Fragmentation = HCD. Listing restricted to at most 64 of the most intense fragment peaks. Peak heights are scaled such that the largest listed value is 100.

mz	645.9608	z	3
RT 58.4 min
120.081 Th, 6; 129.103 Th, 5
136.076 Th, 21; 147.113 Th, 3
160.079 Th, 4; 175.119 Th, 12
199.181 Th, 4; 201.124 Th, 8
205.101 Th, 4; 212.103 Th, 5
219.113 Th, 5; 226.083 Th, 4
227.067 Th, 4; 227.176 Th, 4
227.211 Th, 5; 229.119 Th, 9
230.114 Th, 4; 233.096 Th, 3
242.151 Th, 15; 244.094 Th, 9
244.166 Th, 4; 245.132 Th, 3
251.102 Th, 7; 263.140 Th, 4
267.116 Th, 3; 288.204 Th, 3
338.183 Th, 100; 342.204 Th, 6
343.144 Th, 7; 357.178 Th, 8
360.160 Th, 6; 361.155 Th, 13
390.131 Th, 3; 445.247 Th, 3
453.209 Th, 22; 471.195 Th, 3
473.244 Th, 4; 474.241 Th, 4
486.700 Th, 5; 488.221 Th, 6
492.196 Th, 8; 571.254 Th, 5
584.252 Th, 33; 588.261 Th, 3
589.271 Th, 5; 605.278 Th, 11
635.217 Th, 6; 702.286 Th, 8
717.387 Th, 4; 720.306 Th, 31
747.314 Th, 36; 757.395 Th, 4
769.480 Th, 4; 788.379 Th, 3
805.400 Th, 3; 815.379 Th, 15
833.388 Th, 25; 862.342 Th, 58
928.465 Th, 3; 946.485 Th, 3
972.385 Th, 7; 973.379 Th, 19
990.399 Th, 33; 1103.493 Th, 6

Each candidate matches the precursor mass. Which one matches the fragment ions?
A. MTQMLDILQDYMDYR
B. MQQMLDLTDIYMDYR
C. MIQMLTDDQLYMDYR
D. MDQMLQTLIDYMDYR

Answer: A

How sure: 0.99
Assigned peaks:
| m/z | ion |
|---|---|
| 136.076 | Y immonium |
| 175.119 | y1 |
| 199.181 | internal IL-28 |
| 201.124 | internal LD-28 |
| 205.101 | a2 |
| 212.103 | internal TQ-18 |
| 227.176 | internal IL |
| 229.119 | internal LD |
| 230.114 | internal TQ |
| 233.096 | b2 |
| 242.151 | internal LQ |
| 244.094 | internal QD |
| 245.132 | internal ML |
| 338.183 | y2 |
| 342.204 | internal LDI |
| 343.144 | b3-18 |
| 357.178 | internal LQD |
| 360.160 | internal MLD |
| 361.155 | b3 |
| 453.209 | y3 |
| 473.244 | internal MLDI |
| 474.241 | internal TQML |
| 486.700 | y7-18^2 |
| 488.221 | internal QMLD |
| 492.196 | b4 |
| 584.252 | y4 |
| 605.278 | b5 |
| 720.306 | b6 |
| 747.314 | y5 |
| 805.400 | a7 |
| 815.379 | b7-18 |
| 833.388 | b7 |
| 862.342 | y6 |
| 928.465 | b8-18 |
| 972.385 | y7-18 |
| 973.379 | y7-17 |
| 990.399 | y7 |
| 1103.493 | y8 |